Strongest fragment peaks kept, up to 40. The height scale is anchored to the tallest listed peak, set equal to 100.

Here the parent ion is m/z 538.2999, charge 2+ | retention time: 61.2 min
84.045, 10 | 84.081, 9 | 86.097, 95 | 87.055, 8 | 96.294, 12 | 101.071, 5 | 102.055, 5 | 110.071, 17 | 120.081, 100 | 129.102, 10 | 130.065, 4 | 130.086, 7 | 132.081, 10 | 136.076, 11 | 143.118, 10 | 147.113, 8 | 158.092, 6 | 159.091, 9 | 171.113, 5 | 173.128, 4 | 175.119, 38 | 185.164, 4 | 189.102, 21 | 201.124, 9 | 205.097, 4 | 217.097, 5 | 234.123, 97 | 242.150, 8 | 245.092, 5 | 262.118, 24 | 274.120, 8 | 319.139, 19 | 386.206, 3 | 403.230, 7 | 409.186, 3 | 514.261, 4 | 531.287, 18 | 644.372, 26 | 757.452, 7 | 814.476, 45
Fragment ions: 120.08 (immonium F), 234.12 (a2), 86.10 (immonium L/I), 814.48 (y7), 175.12 (y1), 644.37 (y5), 262.12 (b2), 319.14 (b3), 531.29 (y4), 84.05 (immonium Q-NH3), 143.12 (int GL-CO), 87.06 (a1), 242.15 (int LQ), 757.45 (y6), 403.23 (y3), 158.09 (y1-NH3), 101.07 (immonium Q), 171.11 (int GL), 514.26 (y4-NH3), 205.10 (int FG), 386.21 (y3-NH3)
Proposed peptide: (cam)-GFGLLQLDR
Match probability: 65%

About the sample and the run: Material from Escherichia coli was analysed. Protein digestion was performed with trypsin. Run on Q Exactive, fragmented with HCD.